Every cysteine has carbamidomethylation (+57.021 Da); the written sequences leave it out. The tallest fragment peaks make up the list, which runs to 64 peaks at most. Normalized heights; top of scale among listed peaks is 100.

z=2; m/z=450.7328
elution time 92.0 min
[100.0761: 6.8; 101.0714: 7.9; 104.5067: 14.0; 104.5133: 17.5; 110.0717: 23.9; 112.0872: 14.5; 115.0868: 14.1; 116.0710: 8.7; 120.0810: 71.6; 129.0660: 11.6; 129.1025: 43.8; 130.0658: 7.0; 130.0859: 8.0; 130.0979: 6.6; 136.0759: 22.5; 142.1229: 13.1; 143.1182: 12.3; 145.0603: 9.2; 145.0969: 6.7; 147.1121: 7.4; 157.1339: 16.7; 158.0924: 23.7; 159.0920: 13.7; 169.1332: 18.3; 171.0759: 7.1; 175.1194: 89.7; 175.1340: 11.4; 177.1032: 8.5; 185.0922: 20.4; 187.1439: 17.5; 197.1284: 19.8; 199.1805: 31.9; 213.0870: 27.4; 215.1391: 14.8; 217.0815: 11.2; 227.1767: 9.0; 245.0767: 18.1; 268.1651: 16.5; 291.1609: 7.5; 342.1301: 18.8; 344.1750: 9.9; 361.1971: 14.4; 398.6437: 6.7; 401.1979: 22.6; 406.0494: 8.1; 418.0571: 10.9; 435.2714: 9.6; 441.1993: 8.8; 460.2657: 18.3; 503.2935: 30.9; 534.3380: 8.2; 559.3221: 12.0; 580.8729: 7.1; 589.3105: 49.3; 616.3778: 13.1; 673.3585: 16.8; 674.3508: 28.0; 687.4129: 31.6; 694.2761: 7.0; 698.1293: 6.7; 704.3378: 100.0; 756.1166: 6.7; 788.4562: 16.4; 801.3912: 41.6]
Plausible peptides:
#1 VPDEVWR (very high, 99%)
Chemical formula: C41H61N11O12
Calculated mass: 899.4501 Da
Mass error: +1.0 ppm
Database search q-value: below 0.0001
From protein: Succinyldiaminopimelate transaminase (dapC, A0ABR4RCL4)
Protein's organism: Bordetella bronchiseptica
Fragment ions:
- immonium R-NH3, 112.09
- y(1)-NH3, 158.09
- immonium W, 159.09
- a(2), 169.13
- y(1), 175.12
- b(2), 197.13
- PDE internal, 342.13
- y(2)-NH3, 344.18
- y(2), 361.20
- y(6)^2, 401.20
- b(4), 441.20
- y(3), 460.27
- y(4), 589.31
- y(5), 704.34
- y(6), 801.39

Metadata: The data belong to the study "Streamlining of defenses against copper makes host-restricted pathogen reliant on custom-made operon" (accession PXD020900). The origin of the sample is Bordetella bronchiseptica. The sample: material: cells; medium: Stainer-Scholte medium. Protein cleavage by trypsin. The mass spectrometer used for acquisition was Q Exactive.